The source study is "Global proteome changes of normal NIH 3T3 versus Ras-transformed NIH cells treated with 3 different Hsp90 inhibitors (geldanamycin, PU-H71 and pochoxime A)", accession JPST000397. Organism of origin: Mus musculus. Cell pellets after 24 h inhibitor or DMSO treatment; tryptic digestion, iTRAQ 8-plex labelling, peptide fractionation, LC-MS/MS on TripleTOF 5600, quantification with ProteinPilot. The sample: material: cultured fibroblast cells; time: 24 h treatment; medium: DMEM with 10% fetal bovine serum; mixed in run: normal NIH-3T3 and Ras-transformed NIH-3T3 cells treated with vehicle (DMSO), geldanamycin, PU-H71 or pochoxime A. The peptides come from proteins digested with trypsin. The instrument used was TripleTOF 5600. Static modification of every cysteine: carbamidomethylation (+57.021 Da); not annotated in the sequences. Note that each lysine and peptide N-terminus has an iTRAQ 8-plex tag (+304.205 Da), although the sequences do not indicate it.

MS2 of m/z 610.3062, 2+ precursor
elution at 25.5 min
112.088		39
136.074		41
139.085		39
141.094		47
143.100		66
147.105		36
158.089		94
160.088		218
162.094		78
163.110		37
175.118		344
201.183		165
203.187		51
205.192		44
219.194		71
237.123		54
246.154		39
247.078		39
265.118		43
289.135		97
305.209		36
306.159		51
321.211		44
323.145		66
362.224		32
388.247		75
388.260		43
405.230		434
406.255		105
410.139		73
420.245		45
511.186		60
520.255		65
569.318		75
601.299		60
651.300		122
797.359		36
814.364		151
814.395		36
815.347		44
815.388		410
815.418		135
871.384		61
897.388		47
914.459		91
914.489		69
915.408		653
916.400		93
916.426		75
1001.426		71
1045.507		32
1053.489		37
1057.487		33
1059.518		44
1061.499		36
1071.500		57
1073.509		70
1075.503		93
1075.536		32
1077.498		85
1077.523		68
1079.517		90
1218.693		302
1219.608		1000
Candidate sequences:
* TYMDVMR: 99%
Modifications: only the fixed ones; Chemical formula: C45[13C]7H86N13[15N]O15S2; Calculated mass: 1218.6044 Da; Error: -5.3 ppm; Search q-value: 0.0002; Protein match: Splicing factor 3B subunit 1 (Sf3b1, Q99NB9); Residues: 151-157; Protein's organism: Mus musculus; Observed mass: 1218.598 Da
Assigned peaks: 112.088 imm R-17; 136.074 imm Y; 175.118 y1; 289.135 y2-17; 306.159 y2; 405.230 y3; 406.255 b1; 410.139 internal-YMD; 520.255 y4; 569.318 b2; 601.299 p-18^2; 651.300 y5; 814.364 y6; 815.388 b4; 914.459 b5; 1045.507 b6; 1219.608 p